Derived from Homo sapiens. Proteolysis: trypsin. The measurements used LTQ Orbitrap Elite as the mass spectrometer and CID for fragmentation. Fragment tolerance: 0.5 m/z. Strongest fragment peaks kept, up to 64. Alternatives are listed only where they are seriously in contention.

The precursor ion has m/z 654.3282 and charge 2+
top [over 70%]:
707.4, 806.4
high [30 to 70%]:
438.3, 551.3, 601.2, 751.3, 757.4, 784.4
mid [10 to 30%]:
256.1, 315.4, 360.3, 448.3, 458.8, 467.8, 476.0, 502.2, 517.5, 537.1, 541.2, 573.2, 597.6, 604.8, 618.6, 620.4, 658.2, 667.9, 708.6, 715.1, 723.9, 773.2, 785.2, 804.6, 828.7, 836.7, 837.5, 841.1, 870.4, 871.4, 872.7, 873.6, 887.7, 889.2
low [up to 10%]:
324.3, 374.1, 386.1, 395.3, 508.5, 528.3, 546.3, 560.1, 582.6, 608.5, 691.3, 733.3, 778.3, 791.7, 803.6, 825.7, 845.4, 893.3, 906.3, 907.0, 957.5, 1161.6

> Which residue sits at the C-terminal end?
K (lysine).

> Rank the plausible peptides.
{"C[+39.9949]MVQVGVISGFK": 0.85, "anything else": 0.15}

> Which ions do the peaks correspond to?
707.4,y7
806.4,y8
601.2,b5
551.3,y5
757.4,b7
438.3,y4
502.2,b4
573.2,a5
870.4,b8
708.6,y7+i
871.4,b8+i
467.8,y9(2+)
517.5,y10(2+)
658.2,b6
374.1,b3
1161.6,b11
957.5,b9

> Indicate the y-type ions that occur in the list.
y4, y5, y7, y8, y9 and y10.

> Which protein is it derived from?
von Willebrand factor (VWF, P04275), residues 2605 to 2616.

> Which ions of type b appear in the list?
b3, b4, b5, b6, b7, b8, b9 and b11.